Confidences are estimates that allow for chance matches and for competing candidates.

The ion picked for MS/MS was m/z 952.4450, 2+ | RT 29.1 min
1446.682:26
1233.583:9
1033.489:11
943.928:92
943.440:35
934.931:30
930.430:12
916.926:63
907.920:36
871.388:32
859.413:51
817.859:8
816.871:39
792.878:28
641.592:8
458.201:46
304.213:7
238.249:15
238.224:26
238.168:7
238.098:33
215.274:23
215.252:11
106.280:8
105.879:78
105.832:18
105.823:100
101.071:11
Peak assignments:
mz,ion
943.928,precursor-NH3++
859.413,y15++
458.201,b4
907.920,b16++
943.440,precursor-H2O++
871.388,b8
792.878,b14++
1446.682,y13
1033.489,y9
101.071,imm(Q)
1233.583,y11
First choice: GERN(deam)NVAENQSRVETEA
Posterior probability: 85%
Calculated monoisotopic mass: 1902.8668 Da
Intensity explained: 44%
Cleavages seen: 6 of 16
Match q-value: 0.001
Species: Mus musculus
Measured neutral mass: 1902.875 Da
Stretches of unproven order: G1-E2, R3-N4, N5-V6, A7-E8, N9-E14, T15-E16

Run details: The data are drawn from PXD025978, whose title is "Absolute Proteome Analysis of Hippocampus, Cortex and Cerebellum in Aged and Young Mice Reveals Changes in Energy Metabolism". Organism of origin: Mus musculus. Sample conditions: strain: C57BL/10J; extract: SDS lysate, MED FASP LysC and trypsin digest. The protease here was trypsin. For these measurements the instrument was Q Exactive HF and fragmentation was done by HCD.